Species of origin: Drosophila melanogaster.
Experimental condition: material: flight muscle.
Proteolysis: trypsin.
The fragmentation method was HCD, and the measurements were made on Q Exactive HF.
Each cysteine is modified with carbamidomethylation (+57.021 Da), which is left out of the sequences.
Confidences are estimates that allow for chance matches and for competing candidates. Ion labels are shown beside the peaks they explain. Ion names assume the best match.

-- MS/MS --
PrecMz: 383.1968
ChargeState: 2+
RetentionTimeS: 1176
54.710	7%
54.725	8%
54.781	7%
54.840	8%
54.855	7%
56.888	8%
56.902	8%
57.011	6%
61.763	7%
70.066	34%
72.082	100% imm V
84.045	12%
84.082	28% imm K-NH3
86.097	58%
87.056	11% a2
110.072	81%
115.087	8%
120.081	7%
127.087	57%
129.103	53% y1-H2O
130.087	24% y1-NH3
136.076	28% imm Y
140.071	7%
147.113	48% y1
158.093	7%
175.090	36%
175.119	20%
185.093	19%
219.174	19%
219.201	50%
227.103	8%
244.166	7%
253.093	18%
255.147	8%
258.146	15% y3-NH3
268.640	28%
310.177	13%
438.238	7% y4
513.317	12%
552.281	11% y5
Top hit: GGVNYGAK
Chance of being right: 0.90
Other contenders: none in contention
PTMs: none
Calculated mass: 764.3817 Da
Error: -3.5 ppm
Backbone bonds with an ion: 3 of 7
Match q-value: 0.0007
Protein: Grik, isoform C (Grik, A0A0B4KHJ0)
Position in protein: 660-667
Precursor neutral mass: 764.379 Da